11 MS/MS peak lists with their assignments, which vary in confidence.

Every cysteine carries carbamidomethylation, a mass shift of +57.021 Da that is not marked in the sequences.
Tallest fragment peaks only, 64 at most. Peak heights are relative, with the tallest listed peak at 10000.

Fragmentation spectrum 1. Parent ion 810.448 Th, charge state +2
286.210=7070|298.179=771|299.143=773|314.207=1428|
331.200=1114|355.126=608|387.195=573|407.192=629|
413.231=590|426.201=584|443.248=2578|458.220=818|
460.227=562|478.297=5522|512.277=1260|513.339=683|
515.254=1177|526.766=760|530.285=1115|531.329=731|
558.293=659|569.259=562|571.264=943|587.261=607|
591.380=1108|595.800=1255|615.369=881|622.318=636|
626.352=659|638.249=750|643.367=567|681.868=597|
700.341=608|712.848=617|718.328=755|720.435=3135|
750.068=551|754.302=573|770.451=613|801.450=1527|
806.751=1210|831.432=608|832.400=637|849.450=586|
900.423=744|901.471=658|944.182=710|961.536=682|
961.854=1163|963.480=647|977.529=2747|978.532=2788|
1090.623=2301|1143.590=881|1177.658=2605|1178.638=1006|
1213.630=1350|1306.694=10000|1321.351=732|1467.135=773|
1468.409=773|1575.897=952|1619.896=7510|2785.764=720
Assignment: unknown

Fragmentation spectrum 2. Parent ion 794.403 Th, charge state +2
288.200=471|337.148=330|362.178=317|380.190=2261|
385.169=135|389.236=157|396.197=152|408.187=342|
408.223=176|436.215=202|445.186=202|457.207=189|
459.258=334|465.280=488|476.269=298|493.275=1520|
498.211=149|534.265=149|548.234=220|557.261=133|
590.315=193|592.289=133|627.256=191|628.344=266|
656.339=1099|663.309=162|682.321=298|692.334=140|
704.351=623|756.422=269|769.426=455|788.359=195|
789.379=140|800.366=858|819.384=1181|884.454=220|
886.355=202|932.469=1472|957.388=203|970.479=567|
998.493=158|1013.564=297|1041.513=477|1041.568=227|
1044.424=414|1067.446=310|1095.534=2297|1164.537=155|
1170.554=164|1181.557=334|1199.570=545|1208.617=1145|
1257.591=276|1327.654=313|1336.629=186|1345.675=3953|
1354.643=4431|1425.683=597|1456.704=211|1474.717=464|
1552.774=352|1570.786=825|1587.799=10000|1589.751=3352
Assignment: LEAYLWKESFSSK
Confidence in the match: 45%
Competing matches: something unlisted (prob. 55%)
Fragment matches: 534.27 int. AYLW, 590.32 b5, 998.49 y8, 1327.65 y11-18, 1345.68 y11, 1456.70 y12-18, 1474.72 y12, 1587.80 precursor

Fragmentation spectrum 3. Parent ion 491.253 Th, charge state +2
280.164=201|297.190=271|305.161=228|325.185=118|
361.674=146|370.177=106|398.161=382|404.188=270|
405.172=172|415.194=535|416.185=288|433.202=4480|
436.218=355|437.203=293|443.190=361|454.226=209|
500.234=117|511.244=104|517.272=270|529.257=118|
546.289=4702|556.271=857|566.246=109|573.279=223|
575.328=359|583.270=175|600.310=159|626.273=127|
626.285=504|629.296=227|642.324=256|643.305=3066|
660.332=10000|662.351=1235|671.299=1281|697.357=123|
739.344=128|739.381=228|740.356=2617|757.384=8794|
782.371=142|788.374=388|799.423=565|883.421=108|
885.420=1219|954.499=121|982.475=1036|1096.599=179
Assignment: no reliable match

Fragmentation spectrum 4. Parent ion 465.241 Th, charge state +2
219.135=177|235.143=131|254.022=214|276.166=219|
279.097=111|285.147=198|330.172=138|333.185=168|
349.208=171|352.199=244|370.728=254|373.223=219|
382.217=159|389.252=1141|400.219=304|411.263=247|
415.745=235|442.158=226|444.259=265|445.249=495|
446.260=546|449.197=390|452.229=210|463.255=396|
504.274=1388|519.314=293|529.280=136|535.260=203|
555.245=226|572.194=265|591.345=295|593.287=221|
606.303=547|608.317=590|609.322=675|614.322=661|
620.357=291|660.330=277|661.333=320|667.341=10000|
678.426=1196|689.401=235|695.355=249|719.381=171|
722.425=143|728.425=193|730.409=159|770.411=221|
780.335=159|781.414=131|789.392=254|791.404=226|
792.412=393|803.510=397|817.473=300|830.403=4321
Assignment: VYYDLTR
Confidence in the match: 90%
Competing matches: none
Mods: none | Calculated mass: 928.4654 Da | Explained intensity: 56% | From protein: 2-oxoglutarate dehydrogenase complex component E1 (OGDH, Q02218) | Location: 908-914 | Residues whose order the peaks leave open: T6-R7
Fragment matches: 235.14 a2, 276.17 y2, 279.10 int. YD, 389.25 y3, 442.16 int. YYD, 504.27 y4, 555.25 int. YYDL, 667.34 y5, 830.40 y6

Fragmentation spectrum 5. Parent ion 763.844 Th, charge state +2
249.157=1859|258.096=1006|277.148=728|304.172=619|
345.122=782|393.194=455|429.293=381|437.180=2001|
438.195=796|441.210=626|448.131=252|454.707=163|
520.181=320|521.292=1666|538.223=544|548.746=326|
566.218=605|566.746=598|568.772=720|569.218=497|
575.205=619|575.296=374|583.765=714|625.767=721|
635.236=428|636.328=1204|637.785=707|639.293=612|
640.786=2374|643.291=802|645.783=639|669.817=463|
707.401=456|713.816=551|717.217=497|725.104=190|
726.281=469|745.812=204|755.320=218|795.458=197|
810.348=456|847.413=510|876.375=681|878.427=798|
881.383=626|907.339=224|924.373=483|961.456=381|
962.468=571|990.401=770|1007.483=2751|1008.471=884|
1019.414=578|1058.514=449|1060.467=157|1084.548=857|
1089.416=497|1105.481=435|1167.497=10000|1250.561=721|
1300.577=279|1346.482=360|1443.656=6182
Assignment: not identified

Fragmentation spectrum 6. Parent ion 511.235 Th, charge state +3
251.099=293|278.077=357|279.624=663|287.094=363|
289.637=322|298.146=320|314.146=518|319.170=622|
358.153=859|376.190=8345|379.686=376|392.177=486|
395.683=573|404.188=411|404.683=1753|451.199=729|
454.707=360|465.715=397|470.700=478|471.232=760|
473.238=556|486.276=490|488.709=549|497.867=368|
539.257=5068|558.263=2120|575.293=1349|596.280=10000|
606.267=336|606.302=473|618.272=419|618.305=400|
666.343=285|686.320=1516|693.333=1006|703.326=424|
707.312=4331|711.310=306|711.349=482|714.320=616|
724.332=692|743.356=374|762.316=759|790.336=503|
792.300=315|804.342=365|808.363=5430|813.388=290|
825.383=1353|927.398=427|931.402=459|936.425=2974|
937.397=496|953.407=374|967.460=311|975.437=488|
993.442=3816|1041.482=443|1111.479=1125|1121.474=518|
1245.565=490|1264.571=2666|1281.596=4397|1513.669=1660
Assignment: no confident match

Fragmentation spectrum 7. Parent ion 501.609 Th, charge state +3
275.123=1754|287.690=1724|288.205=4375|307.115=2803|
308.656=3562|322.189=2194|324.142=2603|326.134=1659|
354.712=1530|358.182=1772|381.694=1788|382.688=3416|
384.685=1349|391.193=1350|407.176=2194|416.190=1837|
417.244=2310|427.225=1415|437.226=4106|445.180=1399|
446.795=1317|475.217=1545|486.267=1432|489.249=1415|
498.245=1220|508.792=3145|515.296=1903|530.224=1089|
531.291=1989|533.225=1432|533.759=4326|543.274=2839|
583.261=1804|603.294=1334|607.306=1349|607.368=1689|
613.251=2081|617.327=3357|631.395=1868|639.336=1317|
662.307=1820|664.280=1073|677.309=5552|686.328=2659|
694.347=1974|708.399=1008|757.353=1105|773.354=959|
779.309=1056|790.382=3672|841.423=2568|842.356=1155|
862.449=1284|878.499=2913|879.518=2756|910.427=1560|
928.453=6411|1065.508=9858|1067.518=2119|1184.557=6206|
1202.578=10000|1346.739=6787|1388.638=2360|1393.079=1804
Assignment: GVLSMHGLTYGVIR
Confidence in the match: 90%
Competing matches: none
Mods: none | Calculated mass: 1501.8075 Da | Explained intensity: 14% | From protein: Disco-interacting protein 2 homolog C (DIP2C, Q9Y2E4) | Location: 676-689 | Residues whose order the peaks leave open: G1-V2, S4-H6, G7-L8, Y10-V12, I13-R14
Fragment matches: 288.21 y2, 354.71 y6^2+, 607.31 b6-18, 607.37 y5, 617.33 y11^2+, 708.40 y6, 878.50 y8, 1346.74 y12

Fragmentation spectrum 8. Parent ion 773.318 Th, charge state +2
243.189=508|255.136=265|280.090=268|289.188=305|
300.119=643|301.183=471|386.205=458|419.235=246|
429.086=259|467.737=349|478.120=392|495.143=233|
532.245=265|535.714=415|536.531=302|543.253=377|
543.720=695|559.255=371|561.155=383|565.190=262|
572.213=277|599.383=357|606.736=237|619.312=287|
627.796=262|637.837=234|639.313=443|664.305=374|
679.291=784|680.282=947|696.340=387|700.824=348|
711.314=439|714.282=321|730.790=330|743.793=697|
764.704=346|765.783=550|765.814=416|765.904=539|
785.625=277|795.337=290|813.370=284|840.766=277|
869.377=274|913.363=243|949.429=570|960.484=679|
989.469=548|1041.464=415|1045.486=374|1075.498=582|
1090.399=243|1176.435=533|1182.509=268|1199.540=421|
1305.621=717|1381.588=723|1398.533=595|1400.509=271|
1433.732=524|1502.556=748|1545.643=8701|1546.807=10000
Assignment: WCGTTEDYDRDK
Confidence in the match: 90%
Competing matches: none
Mods: only the fixed ones | Calculated mass: 1544.6202 Da | Explained intensity: 5% | From protein: 72 kDa type IV collagenase (MMP2, P08253) | Location: 316-327 | Residues whose order the peaks leave open: G3-T4, T5-D7, Y8-K12
Fragment matches: 680.28 y11^2+, 696.34 y5, 1041.46 y8, 1182.51 y10-17, 1199.54 y10

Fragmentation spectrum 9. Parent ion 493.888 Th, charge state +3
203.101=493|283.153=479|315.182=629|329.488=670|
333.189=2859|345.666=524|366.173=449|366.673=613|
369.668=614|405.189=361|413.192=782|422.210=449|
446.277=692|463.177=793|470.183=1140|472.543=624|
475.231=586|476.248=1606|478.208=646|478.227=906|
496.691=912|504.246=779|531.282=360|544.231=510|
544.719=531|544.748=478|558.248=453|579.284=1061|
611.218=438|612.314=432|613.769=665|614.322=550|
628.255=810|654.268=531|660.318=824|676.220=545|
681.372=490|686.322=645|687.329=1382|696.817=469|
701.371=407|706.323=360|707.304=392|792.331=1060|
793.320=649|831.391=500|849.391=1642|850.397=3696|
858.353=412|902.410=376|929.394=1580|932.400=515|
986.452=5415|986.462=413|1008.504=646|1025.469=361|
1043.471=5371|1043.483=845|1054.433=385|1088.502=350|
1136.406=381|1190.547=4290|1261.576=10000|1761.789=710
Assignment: SMAFGHYSEHWK
Confidence in the match: 99%
Competing matches: none
Mods: none | Calculated mass: 1478.6401 Da | Explained intensity: 49% | From protein: Cytochrome P450 1B1 (CYP1B1, Q16678) | Location: 131-142 | Residues whose order the peaks leave open: S8-H10, W11-K12
Fragment matches: 315.18 y2-18, 333.19 y2, 413.19 int. AFGH, 496.69 b9-18^2+, 686.32 y5, 696.82 y11^2+, 831.39 y6-18, 849.39 y6, 986.45 y7, 1025.47 y8-18, 1043.47 y8, 1190.55 y9, 1261.58 y10

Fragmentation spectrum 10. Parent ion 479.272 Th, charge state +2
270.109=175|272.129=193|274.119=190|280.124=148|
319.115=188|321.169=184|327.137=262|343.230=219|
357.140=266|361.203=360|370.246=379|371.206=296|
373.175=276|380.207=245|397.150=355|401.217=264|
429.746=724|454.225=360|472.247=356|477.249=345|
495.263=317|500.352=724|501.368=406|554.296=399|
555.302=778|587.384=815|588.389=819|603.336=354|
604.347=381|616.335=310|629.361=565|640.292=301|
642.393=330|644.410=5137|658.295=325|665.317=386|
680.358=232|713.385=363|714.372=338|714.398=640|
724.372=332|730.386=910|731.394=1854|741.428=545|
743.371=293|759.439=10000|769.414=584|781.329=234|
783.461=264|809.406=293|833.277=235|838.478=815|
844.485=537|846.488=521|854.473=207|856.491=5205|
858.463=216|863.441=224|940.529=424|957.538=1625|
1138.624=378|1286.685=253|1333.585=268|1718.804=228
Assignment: TPDGSLLVR
Confidence in the match: 95%
Competing matches: none
Mods: none | Calculated mass: 956.5291 Da | Explained intensity: 56% | From protein: IgGFc-binding protein (FCGBP, Q9Y6R7) | Location: 5333-5341 | Residues whose order the peaks leave open: L6-R9
Fragment matches: 270.11 int. PDG, 357.14 int. PDGS, 370.25 y3-17, 373.18 int. DGSL, 500.35 y4, 587.38 y5, 644.41 y6, 741.43 y7-18, 759.44 y7, 838.48 y8-18, 856.49 y8, 957.54 precursor

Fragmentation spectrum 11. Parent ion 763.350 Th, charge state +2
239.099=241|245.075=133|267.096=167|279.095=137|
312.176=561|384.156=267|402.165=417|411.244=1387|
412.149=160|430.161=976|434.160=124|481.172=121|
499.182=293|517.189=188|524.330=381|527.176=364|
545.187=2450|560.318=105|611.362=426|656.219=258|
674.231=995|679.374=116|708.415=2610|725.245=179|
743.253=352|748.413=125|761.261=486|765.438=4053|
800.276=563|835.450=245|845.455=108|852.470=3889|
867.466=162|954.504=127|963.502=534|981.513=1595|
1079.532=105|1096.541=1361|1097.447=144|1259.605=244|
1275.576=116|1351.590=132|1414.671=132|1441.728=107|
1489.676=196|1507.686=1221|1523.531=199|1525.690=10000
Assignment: unidentified

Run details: Species sampled: Homo sapiens. For digestion, trypsin was used. Spectra from timsTOF Pro. These are deconvoluted peaks, so an ion of higher charge, the precursor included, can appear at its 1+ m/z.